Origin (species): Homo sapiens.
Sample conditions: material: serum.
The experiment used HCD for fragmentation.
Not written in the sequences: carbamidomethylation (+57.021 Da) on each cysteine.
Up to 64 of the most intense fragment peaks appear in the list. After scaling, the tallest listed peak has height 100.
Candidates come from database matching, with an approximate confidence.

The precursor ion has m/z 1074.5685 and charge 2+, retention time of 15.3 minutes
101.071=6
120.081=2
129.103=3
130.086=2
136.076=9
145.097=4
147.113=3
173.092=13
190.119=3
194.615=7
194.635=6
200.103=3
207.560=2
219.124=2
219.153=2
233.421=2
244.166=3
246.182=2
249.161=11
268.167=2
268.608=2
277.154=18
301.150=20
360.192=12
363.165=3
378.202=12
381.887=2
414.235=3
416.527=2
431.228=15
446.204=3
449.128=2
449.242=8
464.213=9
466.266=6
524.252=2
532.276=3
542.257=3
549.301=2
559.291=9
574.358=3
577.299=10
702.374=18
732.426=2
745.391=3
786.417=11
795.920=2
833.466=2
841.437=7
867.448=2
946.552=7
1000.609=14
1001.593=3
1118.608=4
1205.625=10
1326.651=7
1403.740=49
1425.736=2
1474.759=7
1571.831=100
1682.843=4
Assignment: YLTAQPAPTSGDLTSATNIVK, 99%
Modifications: none | Molecular formula: C94H154N24O33 | Matched intensity: 76% | Bonds covered: 12 of 20 | Species: Homo sapiens | Neutral mass: 2147.122 Da | Stretches of unproven order: Y1-L2, P6-A7, P8-S10, G11-D12, S15-A16, T17-I19
Fragment assignments: imm. Q = 101.071; y1-H2O+ = 129.103; y1-NH3+ = 130.086; imm. Y = 136.076; int TA-CO = 145.097; y1+ = 147.113; int TA = 173.092; int AQ = 200.103; y2+ = 246.182; a2+ = 249.161; b2+ = 277.154; int TAQ = 301.150; b3-H2O+ = 360.192; b3+ = 378.202; int LTAQ = 414.235; b4-H2O+ = 431.228; b4+ = 449.242; a5+ = 549.301; b5-H2O+ = 559.291; y5+ = 574.358; b5+ = 577.299; y14++ = 702.374; y7+ = 732.426; b7+ = 745.391; y16++ = 786.417; y8+ = 833.466; y17-H2O++ = 841.437; y9+ = 946.552; y11+ = 1118.608; y14+ = 1403.740; y16+ = 1571.831